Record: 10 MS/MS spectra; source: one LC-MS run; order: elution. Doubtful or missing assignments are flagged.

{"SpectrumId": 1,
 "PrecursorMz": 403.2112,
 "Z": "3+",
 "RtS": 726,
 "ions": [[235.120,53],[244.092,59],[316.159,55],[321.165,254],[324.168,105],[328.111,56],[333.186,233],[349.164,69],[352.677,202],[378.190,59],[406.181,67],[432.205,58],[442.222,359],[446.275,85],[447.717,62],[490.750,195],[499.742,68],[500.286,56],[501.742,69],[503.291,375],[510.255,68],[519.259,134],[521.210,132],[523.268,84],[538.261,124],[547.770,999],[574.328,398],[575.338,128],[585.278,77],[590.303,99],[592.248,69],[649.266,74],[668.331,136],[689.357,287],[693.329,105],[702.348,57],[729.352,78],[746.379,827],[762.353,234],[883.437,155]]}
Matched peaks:
547.770	y12 2+
746.379	y8
574.328	y6
503.291	y5
442.222	y9 2+
689.357	y7
762.353	b9
333.186	y3
490.750	y10 2+
883.437	y9
446.275	y4
729.352	y8-NH3
349.164	GGPH internal
510.255	y11-H2O 2+
244.092	GDA internal
316.159	y3-NH3
235.120	PH internal
Ranking:
#1 IGGPHGDAGLTGR	0.99
Calculated monoisotopic mass: 1206.6105 Da; Mass error: +1.0 ppm

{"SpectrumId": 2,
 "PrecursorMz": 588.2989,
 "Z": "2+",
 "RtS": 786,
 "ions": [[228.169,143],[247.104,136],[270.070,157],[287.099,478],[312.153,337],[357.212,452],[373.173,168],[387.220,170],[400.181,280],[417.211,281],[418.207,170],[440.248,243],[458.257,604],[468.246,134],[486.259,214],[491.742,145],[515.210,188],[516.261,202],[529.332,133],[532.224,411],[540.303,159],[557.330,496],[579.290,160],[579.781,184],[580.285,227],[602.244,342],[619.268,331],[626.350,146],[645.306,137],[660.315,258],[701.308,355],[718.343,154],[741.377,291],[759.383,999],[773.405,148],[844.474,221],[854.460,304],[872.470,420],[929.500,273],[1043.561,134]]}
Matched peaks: none
Ranking: unidentified

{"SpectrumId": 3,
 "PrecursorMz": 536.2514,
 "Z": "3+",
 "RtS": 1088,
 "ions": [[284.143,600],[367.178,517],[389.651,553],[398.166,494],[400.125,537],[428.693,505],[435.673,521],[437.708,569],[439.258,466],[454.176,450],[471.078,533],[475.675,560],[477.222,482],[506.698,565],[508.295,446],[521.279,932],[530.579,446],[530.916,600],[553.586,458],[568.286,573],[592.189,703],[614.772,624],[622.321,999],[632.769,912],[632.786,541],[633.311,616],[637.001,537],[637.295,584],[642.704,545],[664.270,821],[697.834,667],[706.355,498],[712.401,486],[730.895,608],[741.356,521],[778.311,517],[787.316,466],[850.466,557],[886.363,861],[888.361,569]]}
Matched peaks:
622.321	y5
521.279	y4
530.916	prec-NH3 3+ isotope
632.786	y10 2+
741.356	b6
367.178	y6-H2O 2+
428.693	b7 2+
530.579	prec-NH3 3+
Ranking:
#1 DVKPWDDETDMKK	0.75

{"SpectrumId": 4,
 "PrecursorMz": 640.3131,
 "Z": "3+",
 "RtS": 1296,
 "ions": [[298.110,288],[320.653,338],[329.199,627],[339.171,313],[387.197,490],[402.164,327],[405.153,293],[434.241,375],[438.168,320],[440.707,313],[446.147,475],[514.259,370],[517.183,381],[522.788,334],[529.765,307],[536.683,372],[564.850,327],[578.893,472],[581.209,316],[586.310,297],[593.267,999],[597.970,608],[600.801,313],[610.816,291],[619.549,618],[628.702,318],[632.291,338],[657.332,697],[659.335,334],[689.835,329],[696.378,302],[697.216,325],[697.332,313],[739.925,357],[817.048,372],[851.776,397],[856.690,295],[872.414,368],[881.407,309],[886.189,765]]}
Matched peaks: none
Ranking: unknown

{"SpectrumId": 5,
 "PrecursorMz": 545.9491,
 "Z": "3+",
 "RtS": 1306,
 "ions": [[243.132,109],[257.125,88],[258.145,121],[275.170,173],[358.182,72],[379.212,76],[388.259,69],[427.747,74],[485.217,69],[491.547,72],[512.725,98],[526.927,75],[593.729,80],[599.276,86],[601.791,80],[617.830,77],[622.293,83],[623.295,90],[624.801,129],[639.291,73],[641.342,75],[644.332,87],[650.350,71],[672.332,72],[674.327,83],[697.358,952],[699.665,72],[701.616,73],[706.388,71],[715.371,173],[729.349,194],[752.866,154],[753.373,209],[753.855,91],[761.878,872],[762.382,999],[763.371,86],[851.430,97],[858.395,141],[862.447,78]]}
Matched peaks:
762.382	y6-H2O
697.358	y12 2+
761.878	y13 2+
753.373	y13-NH3 2+
275.170	y2
752.866	y13-H2O 2+
624.801	b11 2+
258.145	y2-NH3
243.132	b2
851.430	y7
644.332	a6
763.371	y6-NH3
672.332	b6
388.259	y3
Ranking:
#1 LEDGRTLADYNIQK	0.90
Calculated monoisotopic mass: 1634.8264 Da; Mass error: -0.6 ppm

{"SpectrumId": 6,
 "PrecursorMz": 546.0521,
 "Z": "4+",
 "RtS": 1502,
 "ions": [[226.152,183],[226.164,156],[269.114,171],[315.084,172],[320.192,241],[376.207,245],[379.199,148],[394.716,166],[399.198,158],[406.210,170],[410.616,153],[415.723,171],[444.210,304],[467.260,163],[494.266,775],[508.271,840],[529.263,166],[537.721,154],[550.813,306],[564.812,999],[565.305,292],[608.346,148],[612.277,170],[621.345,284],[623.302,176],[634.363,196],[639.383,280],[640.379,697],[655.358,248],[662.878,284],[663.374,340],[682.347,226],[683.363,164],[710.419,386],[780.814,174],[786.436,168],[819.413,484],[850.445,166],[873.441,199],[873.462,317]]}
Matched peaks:
564.812	b10 2+
508.271	b9 2+
819.413	b7
710.419	y7
663.374	b12-NH3 2+
621.345	b11 2+
662.878	b12-H2O 2+
639.383	y6
655.358	b18 3+
320.192	y6 2+
682.347	b6
Ranking:
#1 RVAPEEHPVLLTEAPLNPKA	0.90
Calculated monoisotopic mass: 2180.1954 Da; Mass error: -7.4 ppm

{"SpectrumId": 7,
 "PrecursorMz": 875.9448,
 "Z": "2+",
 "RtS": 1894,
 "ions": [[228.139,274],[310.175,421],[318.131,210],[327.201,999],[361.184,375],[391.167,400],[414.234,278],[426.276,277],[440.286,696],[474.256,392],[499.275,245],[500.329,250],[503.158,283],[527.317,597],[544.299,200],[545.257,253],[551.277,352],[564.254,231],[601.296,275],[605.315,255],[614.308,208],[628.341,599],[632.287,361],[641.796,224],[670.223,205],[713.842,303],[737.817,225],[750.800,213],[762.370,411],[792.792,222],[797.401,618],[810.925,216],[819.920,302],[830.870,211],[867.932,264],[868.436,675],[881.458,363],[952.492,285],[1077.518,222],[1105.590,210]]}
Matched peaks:
327.201	b3
440.286	b4
628.341	y6
527.317	b5
310.175	b3-NH3
762.370	y15 2+
361.184	y3
228.139	b2
Ranking:
#1 NIVLSGGSTM(ox)FPGIADR	0.30

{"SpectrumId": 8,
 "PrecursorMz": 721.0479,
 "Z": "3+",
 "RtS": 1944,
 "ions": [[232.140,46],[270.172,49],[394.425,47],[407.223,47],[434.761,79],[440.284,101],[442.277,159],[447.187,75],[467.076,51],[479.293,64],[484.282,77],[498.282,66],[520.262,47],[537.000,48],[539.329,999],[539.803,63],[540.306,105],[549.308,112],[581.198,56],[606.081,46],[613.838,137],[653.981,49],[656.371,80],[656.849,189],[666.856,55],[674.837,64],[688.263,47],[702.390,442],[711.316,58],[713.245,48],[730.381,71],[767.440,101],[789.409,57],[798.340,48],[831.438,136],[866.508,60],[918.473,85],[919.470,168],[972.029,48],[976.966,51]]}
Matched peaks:
539.329	y5
702.390	y6
656.849	b12-H2O 2+
442.277	y4
831.438	y7
440.284	b4
730.381	b13 2+
270.172	y5 2+
407.223	y7-H2O 2+
232.140	y2
Ranking:
#1 IPTKPM(ox)VVETFAEYPPLGR	0.90
Calculated monoisotopic mass: 2160.1289 Da; Mass error: -3.3 ppm

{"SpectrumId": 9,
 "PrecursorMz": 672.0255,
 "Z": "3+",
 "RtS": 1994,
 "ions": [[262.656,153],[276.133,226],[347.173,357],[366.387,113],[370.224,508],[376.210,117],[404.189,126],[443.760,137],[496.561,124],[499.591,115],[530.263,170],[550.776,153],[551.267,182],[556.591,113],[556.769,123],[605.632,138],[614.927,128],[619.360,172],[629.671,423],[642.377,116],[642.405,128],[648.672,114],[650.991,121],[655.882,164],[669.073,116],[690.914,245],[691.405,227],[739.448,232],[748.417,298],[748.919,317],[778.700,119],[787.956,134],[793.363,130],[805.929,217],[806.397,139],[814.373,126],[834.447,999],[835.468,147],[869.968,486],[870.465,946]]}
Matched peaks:
834.447	y16 2+
870.465	y17 2+ isotope
370.224	y7 2+
869.968	y17 2+
347.173	b4
748.919	y14 2+ isotope
748.417	y14 2+
690.914	y13 2+
739.448	y7
276.133	b3
805.929	y15 2+
443.760	y8 2+
642.405	y6
404.189	b5
Ranking:
#1 AGFAGDDAPRAVFPSIIGRP	0.90
Calculated monoisotopic mass: 2013.0432 Da; Mass error: +5.7 ppm

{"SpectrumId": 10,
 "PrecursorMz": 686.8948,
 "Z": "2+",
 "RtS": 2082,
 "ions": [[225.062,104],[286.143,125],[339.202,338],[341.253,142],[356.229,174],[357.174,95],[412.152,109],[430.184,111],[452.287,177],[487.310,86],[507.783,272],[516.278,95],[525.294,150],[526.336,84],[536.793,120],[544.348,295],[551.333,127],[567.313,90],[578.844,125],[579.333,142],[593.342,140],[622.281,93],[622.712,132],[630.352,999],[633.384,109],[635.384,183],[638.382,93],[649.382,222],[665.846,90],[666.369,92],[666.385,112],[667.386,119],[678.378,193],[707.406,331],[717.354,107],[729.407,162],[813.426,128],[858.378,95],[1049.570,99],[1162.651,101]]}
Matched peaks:
630.352	y12 2+
339.202	PLQ internal
707.406	y7
544.348	y6
649.382	b12 2+
678.378	prec-NH3 2+
452.287	b4
356.229	KIGG internal
525.294	y10 2+
666.385	b6
1162.651	y11
1049.570	y10
516.278	y10-H2O 2+
567.313	b5
Ranking:
#1 LPLQDVYKIGGIG	0.99
Calculated monoisotopic mass: 1371.7762 Da; Mass error: -0.8 ppm

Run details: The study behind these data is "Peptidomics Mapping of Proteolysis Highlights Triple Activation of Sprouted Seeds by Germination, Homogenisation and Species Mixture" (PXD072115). The study examines how germination, homogenisation of sprouts and co-incubation of homogenates from different species enhance proteolysis of seed proteins. Peptides released from chickpea, lentil, mung bean and broccoli were profiled in soaked seeds, sprouted seeds, and homogenised sprouts incubated alone or mixed with other species. Endogenous peptides loaded on EvoTips; EvoSep One 30 samples-per-day method on a C18 Endurance column (15 cm), 44 min gradient; timsTOF Pro positive mode with TIMS and PASEF data-dependent acquisition, m/z 100-1700. The instrument used was timsTOF Pro.